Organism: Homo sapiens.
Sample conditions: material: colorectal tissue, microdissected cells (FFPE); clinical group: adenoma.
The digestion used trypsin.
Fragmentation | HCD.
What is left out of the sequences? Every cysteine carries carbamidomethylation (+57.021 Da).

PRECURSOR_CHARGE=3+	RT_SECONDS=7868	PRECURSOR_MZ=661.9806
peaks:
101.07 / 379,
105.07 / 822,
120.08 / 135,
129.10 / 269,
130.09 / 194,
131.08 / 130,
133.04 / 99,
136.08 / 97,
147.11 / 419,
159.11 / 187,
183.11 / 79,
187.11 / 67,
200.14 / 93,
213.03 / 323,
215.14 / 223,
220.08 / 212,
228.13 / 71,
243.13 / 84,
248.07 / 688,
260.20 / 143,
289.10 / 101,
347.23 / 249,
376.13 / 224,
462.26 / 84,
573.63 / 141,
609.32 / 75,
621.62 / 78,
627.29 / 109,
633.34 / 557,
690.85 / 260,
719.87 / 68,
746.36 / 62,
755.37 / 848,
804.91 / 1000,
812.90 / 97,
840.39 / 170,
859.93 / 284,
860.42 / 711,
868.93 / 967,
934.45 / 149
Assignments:
ion	m/z
immonium Q	101.07
immonium F	120.08
y1-H2O+	129.10
y1-NH3+	130.09
immonium C(cam)	133.04
y1+	147.11
internal QV-CO	200.14
a2+	220.08
internal QV	228.13
b2+	248.07
y2+	260.20
internal CQ	289.10
y3+	347.23
b3+	376.13
y4+	462.26
y5+	609.32
y11++	633.34
y12++	690.85
y13++	755.37
y14++	804.91
y7+	840.39
y15-H2O++	859.93
y15-NH3++	860.42
y15++	868.93
Suggested sequence: SCQVEN[+0.9840]GRVIACFDSLK
Confidence in the match: confident
PTMs: deamidation on N6; Monoisotopic mass: 1982.9190 Da; Mass error: +0.5 ppm; Share of listed intensity explained: 75%; Measured neutral mass: 1982.920 Da; Stretches of unproven order: S1-C2, G7-I10, A11-C12